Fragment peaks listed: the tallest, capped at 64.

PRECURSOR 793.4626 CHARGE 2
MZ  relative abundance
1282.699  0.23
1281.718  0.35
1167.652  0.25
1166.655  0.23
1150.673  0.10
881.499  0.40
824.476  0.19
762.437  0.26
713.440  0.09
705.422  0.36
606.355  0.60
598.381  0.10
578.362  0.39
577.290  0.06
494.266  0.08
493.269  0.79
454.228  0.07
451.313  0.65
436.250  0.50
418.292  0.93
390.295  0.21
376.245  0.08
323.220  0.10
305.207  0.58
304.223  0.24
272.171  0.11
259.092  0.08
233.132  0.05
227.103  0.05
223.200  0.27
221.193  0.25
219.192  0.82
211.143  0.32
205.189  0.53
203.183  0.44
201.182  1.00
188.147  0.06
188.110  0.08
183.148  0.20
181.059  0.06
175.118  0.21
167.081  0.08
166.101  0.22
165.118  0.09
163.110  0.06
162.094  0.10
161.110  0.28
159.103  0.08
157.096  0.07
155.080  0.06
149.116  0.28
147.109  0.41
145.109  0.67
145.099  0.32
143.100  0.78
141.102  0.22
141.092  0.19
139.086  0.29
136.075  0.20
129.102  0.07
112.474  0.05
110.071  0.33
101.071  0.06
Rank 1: (itraq8)-MGIVGPEFK(itraq8) (99%)
PTMs: an iTRAQ 8-plex tag on the N-terminus and an iTRAQ 8-plex tag on K9
Molecular formula: C59[13C]14H120N16[15N]2O18S
Calculated mass: 1584.9159 Da
Share of listed intensity explained: 25%
Bonds covered: 7 of 8
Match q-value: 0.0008
Peak assignments: 436.250 b1, 451.313 y1, 493.269 b2, 578.362 a3, 598.381 y2, 606.355 b3, 705.422 b4, 762.437 b5, 824.476 y4, 881.499 y5, 1150.673 y8

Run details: Peptides were produced with trypsin as the protease. Data were collected on Q Exactive.